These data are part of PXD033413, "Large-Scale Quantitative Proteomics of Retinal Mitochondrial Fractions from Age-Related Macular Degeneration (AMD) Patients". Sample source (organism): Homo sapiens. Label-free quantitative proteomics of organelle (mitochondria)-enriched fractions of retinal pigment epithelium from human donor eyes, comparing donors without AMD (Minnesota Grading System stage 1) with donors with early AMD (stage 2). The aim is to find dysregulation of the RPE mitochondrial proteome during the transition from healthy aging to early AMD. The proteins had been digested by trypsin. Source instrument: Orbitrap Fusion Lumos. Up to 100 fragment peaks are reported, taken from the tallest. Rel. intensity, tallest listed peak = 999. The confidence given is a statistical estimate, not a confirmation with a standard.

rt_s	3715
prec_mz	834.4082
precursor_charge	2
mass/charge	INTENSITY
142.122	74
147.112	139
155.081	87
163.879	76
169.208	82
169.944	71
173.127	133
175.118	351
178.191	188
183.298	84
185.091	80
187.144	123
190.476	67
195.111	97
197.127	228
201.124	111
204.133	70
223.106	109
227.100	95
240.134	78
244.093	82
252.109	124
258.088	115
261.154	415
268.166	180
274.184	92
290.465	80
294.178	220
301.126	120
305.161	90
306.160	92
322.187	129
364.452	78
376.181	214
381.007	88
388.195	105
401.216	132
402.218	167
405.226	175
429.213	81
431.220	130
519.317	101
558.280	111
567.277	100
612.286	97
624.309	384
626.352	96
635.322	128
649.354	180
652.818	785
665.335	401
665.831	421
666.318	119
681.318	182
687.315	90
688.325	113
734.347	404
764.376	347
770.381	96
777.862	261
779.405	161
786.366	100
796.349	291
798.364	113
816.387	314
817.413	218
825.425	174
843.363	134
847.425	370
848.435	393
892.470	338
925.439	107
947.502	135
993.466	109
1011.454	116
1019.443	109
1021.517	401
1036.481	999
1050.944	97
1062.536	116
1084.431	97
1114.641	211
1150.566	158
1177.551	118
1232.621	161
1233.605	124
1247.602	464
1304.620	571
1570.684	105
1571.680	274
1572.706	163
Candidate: LSYGPEEKDMIVMR
Assignment confidence: 99%
Next best: none in contention
Modified residues: none
Calculated mass: 1666.8059 Da
Precursor error: -2.4 ppm
Matched intensity: 32%
Cleavages seen: 12 of 13
Protein match: Alpha-aminoadipic semialdehyde synthase, mitochondrial (AASS, Q9UDR5)
Residues: 826-839
Measured neutral mass: 1666.802 Da
Order not shown by the fragments: M10-I11
Marked peaks:
175.118: y1
306.160: y2
405.226: y3
649.354: y5
764.376: y6
892.470: y7
1021.517: y8
1150.566: y9
1247.602: y10
624.309: y10++
1304.620: y11
652.818: y11++
734.347: y12++
777.862: y13++
201.124: b2
388.195: y3-NH3
567.277: y9-NH3++
173.127: a2